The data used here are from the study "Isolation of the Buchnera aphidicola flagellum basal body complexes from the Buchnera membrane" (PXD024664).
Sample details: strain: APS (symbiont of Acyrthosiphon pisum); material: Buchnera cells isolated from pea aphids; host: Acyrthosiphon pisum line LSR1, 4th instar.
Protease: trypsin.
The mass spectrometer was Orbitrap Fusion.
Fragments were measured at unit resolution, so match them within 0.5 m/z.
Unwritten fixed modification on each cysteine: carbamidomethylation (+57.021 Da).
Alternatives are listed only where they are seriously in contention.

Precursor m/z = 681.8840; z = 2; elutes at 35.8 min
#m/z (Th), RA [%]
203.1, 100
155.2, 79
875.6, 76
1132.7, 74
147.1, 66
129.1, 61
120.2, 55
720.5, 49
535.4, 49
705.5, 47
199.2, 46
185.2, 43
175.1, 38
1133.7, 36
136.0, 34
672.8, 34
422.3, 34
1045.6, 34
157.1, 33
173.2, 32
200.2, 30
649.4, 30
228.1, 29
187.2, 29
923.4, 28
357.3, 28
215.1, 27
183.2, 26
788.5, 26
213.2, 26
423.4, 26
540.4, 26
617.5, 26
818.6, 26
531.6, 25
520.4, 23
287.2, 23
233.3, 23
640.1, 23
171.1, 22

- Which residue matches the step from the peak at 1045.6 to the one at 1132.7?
  Between the peaks lies a gap of 87.1, matching serine (S), for which the residue mass is 87.0.

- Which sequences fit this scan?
  VMSGLGIAVISTSK
Estimated confidence: confident
Close rivals: none

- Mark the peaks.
  - y1-H2O, 129.1
- y1, 147.1
- a2, 203.1
- b2-H2O, 213.2
- b4-H2O, 357.3
- y4, 422.3
- y5, 535.4
- precursor-H2O^2+, 672.8
- y7, 705.5
- y8, 818.6
- y9, 875.6
- y11, 1045.6
- y12, 1132.7
- y12 13C, 1133.7

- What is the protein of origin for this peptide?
  Small ribosomal subunit protein uS8 (rpsH, P57577), residues 95 to 108.

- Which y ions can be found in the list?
  y1, y4, y5, y7, y8, y9, y11 and y12.